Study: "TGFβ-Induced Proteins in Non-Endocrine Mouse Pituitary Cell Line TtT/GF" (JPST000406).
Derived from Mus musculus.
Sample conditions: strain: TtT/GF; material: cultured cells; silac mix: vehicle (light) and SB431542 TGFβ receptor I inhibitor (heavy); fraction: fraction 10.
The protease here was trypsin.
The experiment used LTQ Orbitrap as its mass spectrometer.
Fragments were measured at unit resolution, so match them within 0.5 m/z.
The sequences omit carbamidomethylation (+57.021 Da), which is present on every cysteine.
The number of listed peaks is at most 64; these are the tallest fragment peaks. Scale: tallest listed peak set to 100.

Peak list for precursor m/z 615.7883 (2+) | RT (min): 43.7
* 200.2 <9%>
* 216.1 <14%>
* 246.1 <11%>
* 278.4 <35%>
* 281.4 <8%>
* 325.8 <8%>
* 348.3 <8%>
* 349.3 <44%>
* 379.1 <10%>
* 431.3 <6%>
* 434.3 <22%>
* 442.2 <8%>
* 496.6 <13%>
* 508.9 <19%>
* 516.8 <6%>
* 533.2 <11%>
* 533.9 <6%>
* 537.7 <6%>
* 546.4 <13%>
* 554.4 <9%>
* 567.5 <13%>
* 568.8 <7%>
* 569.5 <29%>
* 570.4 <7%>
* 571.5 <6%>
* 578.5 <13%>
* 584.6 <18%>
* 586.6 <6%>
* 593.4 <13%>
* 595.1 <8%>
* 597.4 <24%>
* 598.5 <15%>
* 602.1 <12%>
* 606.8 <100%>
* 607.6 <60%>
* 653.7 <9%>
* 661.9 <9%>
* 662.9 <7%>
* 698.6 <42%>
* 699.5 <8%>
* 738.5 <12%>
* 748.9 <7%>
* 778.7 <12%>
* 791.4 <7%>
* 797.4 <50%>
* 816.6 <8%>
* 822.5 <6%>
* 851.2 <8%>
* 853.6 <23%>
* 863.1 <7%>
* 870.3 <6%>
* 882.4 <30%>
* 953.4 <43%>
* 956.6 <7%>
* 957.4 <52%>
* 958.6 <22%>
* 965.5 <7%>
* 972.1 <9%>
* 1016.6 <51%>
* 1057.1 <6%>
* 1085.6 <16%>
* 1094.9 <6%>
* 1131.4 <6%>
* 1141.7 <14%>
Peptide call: CLCVEGYAPR[+6.0201]
Probability correct: 0.99
PTMs: a heavy SILAC label on R10; Chemical formula: C45[13C]6H81N15O16S2; Calculated monoisotopic mass: 1229.5628 Da; Mass error: -0.6 ppm; Matched intensity: 47%; Species: Mus musculus; Order taken from the database: C1-L2, G6-Y7, P9-R10
Matched peaks:
246.1  a2
278.4  y2
349.3  y3
434.3  b3
533.2  b4
569.5  y5
570.4  y5 isotope
606.8  parent-18^2
698.6  y6
699.5  y6 isotope
797.4  y7
882.4  b7
953.4  b8
957.4  y8
958.6  y8 isotope